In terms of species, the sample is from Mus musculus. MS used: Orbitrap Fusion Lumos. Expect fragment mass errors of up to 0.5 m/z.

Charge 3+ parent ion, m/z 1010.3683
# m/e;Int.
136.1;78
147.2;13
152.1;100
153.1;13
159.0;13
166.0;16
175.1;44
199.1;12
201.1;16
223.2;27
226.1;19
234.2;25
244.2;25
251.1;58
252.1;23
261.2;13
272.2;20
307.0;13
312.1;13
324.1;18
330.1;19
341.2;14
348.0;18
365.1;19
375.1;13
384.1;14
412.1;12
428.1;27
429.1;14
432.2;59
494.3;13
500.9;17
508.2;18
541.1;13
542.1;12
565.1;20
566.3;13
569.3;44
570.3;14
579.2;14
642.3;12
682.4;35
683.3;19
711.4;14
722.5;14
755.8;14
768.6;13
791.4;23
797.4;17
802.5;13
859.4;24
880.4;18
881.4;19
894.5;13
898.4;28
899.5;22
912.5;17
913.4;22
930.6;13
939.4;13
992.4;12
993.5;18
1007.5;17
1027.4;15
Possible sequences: {"LHNENAEMDSDSS[Phospho]S[Phospho]S[Phospho]GTETDLHGSLR": 0.10, "LHNENAEMDS[Phospho]DSSS[Phospho]S[Phospho]GTETDLHGSLR": 0.10, "LHNENAEMDSDSS[Phospho]S[Phospho]SGT[Phospho]ETDLHGSLR": 0.05, "LHNENAEMDSDS[Phospho]SS[Phospho]S[Phospho]GTETDLHGSLR": 0.05}
Localization is not certain.
Explained peaks (first sequence): 175.1 is y1 | 375.1 is y3 | 432.2 is y4 | 569.3 is y5 | 682.4 is y6 | 797.4 is y7 | 898.4 is y8 | 1027.4 is y9 | 251.1 is b2 | 365.1 is b3 | 494.3 is b4 | 939.4 is b8 | 755.8 is b13²⁺ | 880.4 is y8-H2O | 881.4 is y8-NH3 | 711.4 is y13-H3PO4²⁺ | 223.2 is a2 | 570.3 is y5 M+1 | 683.3 is y6 M+1